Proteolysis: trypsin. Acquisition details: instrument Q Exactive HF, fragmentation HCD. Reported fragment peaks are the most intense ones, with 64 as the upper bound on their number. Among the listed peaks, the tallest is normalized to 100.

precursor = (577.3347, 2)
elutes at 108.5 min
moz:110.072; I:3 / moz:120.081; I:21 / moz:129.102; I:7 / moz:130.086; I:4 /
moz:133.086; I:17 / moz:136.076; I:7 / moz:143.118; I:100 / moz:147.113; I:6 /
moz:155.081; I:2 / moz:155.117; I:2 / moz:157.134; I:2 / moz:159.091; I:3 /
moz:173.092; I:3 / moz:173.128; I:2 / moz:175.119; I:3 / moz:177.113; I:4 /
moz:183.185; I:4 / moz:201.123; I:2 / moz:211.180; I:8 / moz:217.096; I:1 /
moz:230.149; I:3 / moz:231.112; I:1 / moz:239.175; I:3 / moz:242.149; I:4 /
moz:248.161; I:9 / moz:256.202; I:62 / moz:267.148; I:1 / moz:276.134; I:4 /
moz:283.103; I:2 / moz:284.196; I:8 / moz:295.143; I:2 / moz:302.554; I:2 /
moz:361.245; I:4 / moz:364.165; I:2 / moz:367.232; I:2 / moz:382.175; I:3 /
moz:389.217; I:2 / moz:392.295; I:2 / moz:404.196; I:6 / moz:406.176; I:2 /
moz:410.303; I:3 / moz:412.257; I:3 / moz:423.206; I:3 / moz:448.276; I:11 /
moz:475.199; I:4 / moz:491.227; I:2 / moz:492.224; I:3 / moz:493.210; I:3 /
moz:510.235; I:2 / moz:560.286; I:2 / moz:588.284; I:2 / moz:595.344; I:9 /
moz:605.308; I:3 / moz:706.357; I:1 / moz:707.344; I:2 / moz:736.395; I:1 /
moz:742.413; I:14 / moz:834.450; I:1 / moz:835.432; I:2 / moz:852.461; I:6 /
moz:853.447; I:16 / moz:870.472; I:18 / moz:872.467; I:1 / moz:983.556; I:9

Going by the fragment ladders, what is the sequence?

Neutral mass 1152.655 Da (precursor m/z 577.3347, 2+).

Reading from the C-terminal end, the y series starts at water plus a proton (19.018):
y1 147.113: +128.095 = K
y2 248.161: +101.048 = T
y3 361.245: +113.084 = L/I
y4 448.276: +87.031 = S
y5 595.344: +147.068 = F
y6 742.413: +147.069 = F
y7 870.472: +128.059 = Q
y8 983.556: +113.084 = L/I
Mass difference, last y ion to MH+: 170.11 = L/I with the terminal +57.02

b series read N-terminus first; origin at a proton (1.007):
b ion 284.196: +283.189 = an unread stretch
b ion 412.257: +128.061 = Q

The sequence assigned to this spectrum is [Carbamidomethyl]-LLQFFSLTK, and its computed mass is 1152.654 Da. The mass differences alone cannot distinguish L from I.

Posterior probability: 0.85
Identified fragments: {"F immonium": 120.081, "y1-H2O": 129.102, "y1-NH3": 130.086, "a1": 143.118, "y1": 147.113, "internal SL-CO": 173.128, "internal SL": 201.123, "y2-H2O": 230.149, "internal LQ": 242.149, "y2": 248.161, "a2": 256.202, "internal FF-CO": 267.148, "internal QF": 276.134, "b2": 284.196, "internal FF": 295.143, "y3": 361.245, "internal FFS-H2O": 364.165, "internal FFS": 382.175, "internal LQF": 389.217, "b3": 412.257, "internal QFF": 423.206, "y4": 448.276, "internal QFFS": 510.235, "y5": 595.344, "y6": 742.413, "y7-H2O": 852.461, "y7-NH3": 853.447, "y7": 870.472, "y8": 983.556}